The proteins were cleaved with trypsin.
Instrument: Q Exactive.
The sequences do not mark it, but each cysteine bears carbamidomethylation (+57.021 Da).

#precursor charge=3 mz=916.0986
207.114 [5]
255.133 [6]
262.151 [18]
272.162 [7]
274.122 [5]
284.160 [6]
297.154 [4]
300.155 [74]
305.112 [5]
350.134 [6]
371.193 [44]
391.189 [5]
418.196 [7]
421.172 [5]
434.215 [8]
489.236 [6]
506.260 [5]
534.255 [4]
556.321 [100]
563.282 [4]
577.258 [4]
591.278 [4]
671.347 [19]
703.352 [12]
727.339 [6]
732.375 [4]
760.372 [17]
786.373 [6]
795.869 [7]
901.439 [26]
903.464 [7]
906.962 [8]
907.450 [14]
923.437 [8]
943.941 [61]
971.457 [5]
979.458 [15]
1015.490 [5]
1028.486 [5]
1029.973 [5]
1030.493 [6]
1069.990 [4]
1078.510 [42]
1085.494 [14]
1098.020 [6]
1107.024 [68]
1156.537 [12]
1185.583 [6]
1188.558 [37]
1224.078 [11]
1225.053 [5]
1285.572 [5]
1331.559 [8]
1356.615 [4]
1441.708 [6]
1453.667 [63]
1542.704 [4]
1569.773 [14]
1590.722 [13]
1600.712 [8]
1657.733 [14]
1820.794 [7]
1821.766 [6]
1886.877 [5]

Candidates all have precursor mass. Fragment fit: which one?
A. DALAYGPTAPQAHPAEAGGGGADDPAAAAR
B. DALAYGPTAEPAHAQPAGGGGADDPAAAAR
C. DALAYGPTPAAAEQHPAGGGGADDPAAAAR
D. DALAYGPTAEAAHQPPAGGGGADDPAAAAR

A
Ion types: b and y; matched: 24 for A, 20 for B, 18 for C and 20 for D.

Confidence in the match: near certain
Peak identities:
- a3, 272.162
- int(APQ), 297.154
- b3, 300.155
- b4, 371.193
- int(PQAH), 434.215
- a5, 506.260
- b5, 534.255
- y6, 556.321
- a6, 563.282
- b6, 591.278
- y7, 671.347
- y17^2+, 727.339
- y8, 786.373
- y21^2+, 943.941
- y11, 971.457
- y22^2+, 979.458
- y12, 1028.486
- y23^2+, 1029.973
- y24-17^2+, 1069.990
- y24^2+, 1078.510
- y13, 1085.494
- y25-18^2+, 1098.020
- y25^2+, 1107.024
- y14, 1156.537
- y26^2+, 1188.558
- y27^2+, 1224.078
- y15, 1285.572
- y16, 1356.615
- y17, 1453.667
- y18, 1590.722
- y21, 1886.877
Looks chimeric with: MAAVQQAVELGRGEESR (2+), giving y2 262.151, b3 274.122, y5 577.258, y8 903.464, b15 1569.773